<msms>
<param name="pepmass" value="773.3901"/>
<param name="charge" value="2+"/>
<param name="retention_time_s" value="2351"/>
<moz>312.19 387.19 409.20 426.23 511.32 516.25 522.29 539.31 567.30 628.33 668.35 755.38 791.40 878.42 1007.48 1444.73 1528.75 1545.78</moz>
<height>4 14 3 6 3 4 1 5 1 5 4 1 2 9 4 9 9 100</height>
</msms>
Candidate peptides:
- TPLNLESYLQPDR [99%]
Mods: none
Theoretical neutral mass: 1544.7835 Da
Mass error: -11.5 ppm
Matched intensity: 89%
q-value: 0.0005
Cleavage: one end was not made by the enzyme
Order not fixed by the main ion series: P2-L3, L9-Q10, P11-R13
Assignments: 312.19 b_3, 387.19 y_3, 409.20 b_4-NH3, 426.23 b_4, 511.32 a_5, 539.31 b_5, 628.33 y_5, 668.35 b_6, 755.38 b_7, 791.40 y_6, 878.42 y_7, 1444.73 y_12, 1545.78 p

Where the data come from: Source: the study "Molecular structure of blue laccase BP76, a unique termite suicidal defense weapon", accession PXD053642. Biological source: Neocapritermes taracua. Sample conditions: material: purified blue laccase BP76 protein; extract: LysC and trypsin digest. Proteins were cut into peptides with trypsin. Which instrument? timsTOF SCP.